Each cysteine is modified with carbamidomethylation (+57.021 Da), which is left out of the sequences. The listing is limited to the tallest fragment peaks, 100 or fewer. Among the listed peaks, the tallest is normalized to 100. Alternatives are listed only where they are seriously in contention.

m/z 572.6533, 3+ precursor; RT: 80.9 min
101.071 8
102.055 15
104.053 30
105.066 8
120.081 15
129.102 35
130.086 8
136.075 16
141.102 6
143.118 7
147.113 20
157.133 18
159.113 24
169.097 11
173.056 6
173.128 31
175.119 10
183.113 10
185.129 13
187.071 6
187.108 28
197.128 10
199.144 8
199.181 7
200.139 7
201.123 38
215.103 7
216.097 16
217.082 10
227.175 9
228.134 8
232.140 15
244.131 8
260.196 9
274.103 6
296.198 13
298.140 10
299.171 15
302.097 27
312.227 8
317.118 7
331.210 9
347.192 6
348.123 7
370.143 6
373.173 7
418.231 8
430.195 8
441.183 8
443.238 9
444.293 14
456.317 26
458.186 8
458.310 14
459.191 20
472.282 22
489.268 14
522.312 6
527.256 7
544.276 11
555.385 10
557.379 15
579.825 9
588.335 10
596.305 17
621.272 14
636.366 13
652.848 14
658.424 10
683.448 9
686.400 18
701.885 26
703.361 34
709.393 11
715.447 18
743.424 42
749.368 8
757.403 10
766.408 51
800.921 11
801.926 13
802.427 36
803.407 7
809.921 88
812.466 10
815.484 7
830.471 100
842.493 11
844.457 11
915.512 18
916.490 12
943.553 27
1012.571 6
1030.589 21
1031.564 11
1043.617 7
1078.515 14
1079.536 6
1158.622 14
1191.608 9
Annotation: y1 = 175.119; y5 = 621.272; y6 = 749.368; y9 = 1078.515; y10 = 1191.608; y10++ = 596.305; y11++ = 652.848; y12++ = 709.393; y13++ = 766.408; y14++ = 801.926; b2 = 185.129; b3 = 299.171; y13-H2O++ = 757.403; a2 = 157.133; immonium E = 102.055; immonium M = 104.053
Putative IDs: {"LANLLLSEIKGEEMR": 0.90}
Modified residues: none; Molecular formula: C74H130N20O24S; Calculated monoisotopic mass: 1714.9288 Da; From protein: Deoxyribose-phosphate aldolase (deoC, A0A6N2WX37); Location: 284-298; Taxon: Bacteroides intestinalis; Stretches of unproven order: S7-I9, G11-M14
Probably mixed in: VSEMIDKLVDVAAAEK, charge 3, m/z 573.31; its peaks: y1 = 147.113; b2 = 187.108; y3 = 347.192; y4 = 418.231; y5 = 489.268; y6 = 588.335; y7 = 703.361; y8 = 802.427; y9 = 915.512; y10 = 1043.617

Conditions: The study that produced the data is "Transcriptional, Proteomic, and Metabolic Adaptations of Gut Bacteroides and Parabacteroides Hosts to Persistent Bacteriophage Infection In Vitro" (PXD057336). The protease used was trypsin. Instrument: Orbitrap Exploris 480 (fragmentation by HCD).